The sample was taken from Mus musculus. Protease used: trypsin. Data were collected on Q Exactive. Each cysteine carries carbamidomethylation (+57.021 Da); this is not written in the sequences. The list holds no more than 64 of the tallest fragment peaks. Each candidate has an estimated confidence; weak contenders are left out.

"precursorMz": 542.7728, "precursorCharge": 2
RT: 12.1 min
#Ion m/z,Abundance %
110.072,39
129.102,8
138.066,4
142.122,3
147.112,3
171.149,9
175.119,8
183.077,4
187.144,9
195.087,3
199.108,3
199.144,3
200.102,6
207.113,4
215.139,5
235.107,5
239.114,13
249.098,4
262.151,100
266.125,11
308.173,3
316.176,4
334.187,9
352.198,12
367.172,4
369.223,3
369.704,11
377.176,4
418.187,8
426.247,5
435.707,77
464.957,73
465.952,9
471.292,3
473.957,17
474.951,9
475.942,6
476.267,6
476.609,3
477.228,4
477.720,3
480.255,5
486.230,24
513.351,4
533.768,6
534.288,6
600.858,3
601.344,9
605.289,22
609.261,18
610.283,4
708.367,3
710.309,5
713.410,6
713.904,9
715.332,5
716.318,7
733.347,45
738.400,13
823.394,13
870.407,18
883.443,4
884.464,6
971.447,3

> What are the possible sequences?
1. ITHQEVDSR (0.99)

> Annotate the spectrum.
imm H 110.072
y1 175.119
a2 187.144
b2 215.139
int. TH 239.114
y2 262.151
int. HQ 266.125
b3-H2O 334.187
b3 352.198
int. THQ 367.172
y3 377.176
y7++ 435.707
y8-H2O++ 477.228
y8-NH3++ 477.720
b4 480.255
y8++ 486.230
p-H2O++ 533.768
y5 605.289
b6 708.367
y6-H2O 715.332
y6-NH3 716.318
y6 733.347
b7 823.394
y7 870.407
y8 971.447